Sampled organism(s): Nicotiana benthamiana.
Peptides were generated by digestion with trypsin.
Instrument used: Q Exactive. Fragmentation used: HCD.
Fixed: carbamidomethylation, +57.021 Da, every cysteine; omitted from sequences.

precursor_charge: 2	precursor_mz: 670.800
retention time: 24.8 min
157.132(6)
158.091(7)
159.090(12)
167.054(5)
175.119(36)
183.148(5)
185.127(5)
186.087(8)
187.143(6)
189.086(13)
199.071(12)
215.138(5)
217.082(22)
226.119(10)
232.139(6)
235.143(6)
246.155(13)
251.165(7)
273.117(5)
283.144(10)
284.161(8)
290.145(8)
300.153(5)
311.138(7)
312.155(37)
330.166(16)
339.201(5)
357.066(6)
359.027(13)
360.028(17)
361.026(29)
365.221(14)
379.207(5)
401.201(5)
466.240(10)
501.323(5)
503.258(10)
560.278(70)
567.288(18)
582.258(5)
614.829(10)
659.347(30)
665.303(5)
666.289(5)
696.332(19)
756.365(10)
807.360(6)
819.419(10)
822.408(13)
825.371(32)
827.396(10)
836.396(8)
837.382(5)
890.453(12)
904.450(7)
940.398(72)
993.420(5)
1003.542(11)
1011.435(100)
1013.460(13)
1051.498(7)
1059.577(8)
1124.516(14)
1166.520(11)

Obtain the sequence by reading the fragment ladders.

The precursor is at m/z 670.800, its charge is 2+, and its neutral mass is 1339.585 Da.

The y series is read from the C-terminus and starts from water plus a proton (19.018):
y1 175.119: +156.101 = R
y2 232.139: +57.020 = G
y3 379.207: +147.068 = F
y4 466.240: +87.033 = S
y5 567.288: +101.048 = T
y6 696.332: +129.044 = E
y7 825.371: +129.039 = E
y8 940.398: +115.027 = D
y9 1011.435: +71.037 = A
y10 1124.516: +113.081 = L/I
MH+ minus the last y ion: 216.08 = possibly D + T, or E + S

The b ions, taken from the N-terminus, build up from a proton (1.007):
b2 217.082: +216.075 = possibly D + T, or E + S
b3 330.166: +113.084 = L/I
b4 401.201: +71.035 = A

Sequence with mass gaps: <gap 216.075>LADEETSFGR. Read L as L or I.

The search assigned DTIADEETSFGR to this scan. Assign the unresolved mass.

DT weighs 216.075, for the gap of 216.075.
Whole peptide: calculated 1339.589 Da, measured 1339.585.

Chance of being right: 0.99
Peak labels:
y1	175.12
y2	232.14
y3	379.21
y4	466.24
y5	567.29
y6	696.33
y7	825.37
y8	940.40
y9	1011.44
y10	1124.52
b2	217.08
b3	330.17
b4	401.20
y1-17	158.09
y7-18	807.36
y9-18	993.42
b2-18	199.07
b3-18	312.16
a2	189.09
IA-28 internal	157.13
IA internal	185.13
TI-28 internal	187.14
TI internal	215.14
IAD internal	300.15
Further peaks fit a co-eluting peptide: LPQLAGSSIEGAAK (2+), giving b3 339.20, y9 819.42, y10 890.45, y11 1003.54